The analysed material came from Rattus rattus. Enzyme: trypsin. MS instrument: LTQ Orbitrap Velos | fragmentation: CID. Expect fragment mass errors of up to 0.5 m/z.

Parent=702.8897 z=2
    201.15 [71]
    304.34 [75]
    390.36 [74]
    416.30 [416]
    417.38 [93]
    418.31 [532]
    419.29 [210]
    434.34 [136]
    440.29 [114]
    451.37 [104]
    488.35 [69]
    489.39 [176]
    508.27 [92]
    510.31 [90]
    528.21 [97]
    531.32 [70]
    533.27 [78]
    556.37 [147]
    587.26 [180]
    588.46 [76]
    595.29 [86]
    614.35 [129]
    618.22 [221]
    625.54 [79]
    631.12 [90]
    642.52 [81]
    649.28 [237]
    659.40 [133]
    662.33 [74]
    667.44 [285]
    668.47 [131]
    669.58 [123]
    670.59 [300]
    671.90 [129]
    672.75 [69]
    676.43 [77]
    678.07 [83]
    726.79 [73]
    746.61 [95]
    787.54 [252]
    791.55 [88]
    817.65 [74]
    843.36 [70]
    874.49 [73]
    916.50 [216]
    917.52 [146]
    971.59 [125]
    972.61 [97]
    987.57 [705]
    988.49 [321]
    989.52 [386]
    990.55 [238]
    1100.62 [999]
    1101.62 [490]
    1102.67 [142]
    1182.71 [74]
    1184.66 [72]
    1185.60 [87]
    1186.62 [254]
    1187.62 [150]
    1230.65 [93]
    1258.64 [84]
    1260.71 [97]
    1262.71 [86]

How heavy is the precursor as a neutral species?
1403.765 Da, from (m/z − 1.00728) × 2.

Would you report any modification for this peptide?
Yes, the peptide has an iTRAQ 8-plex tag on the N-terminus.

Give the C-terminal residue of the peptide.
Arginine, written R.

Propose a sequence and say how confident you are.
1) (itraq8)-LAEQQDLQR (99%)

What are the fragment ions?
{"y(3)": 416.30, "y(4)": 531.32, "y(5)": 659.40, "y(6)": 787.54, "y(7)": 916.50, "y(8)": 987.57, "b(1)": 418.31, "b(2)": 489.39, "b(4)": 746.61, "b(5)": 874.49, "b(6)": 989.52, "b(7)": 1102.67, "b(8)": 1230.65, "b(6)-H2O": 971.59, "a(1)": 390.36, "y(3) M+1": 417.38, "b(1) M+1": 419.29, "y(7) M+1": 917.52, "b(6)-H2O M+1": 972.61, "y(8) M+1": 988.49, "b(6) M+1": 990.55}

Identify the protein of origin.
Nesprin-2 (Syne2, A0A8I5ZNW6, Rattus norvegicus), residues 6061 to 6069.

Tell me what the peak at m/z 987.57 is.
m/z 987.57 = y(8); the last 8 residues (AEQQDLQR), charge 1+.